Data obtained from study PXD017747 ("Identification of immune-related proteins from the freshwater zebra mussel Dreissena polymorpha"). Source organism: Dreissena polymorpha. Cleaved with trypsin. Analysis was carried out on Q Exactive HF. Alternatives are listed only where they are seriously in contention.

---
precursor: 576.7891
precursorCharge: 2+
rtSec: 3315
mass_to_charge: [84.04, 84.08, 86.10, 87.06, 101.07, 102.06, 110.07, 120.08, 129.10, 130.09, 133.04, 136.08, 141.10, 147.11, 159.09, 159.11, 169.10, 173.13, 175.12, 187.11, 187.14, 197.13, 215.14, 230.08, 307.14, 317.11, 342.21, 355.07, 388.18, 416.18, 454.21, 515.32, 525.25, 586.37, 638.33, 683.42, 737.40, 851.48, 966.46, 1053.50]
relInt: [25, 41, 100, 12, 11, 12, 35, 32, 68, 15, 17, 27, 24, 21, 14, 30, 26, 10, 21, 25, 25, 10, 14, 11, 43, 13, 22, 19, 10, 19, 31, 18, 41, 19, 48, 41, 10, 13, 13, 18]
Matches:
* VSDNVLAFC(cam)K (99%)
Precursor mass error: -0.7 ppm
Backbone bonds with an ion: 8 of 9
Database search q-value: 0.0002
Species: Dreissena polymorpha
Observed mass: 1151.564 Da
Order not fixed by the main ion series: D3-N4
Fragment ions: 84.08 imm K-NH3; 86.10 imm L/I; 87.06 imm N; 120.08 imm F; 129.10 y1-H2O; 130.09 y1-NH3; 133.04 imm C(cam); 147.11 y1; 159.11 a2; 169.10 b2-H2O; 187.11 b2; 230.08 internal DN; 307.14 y2; 317.11 internal SDN; 388.18 a4; 416.18 b4; 454.21 y3; 525.25 y4; 638.33 y5; 737.40 y6; 966.46 y8; 1053.50 y9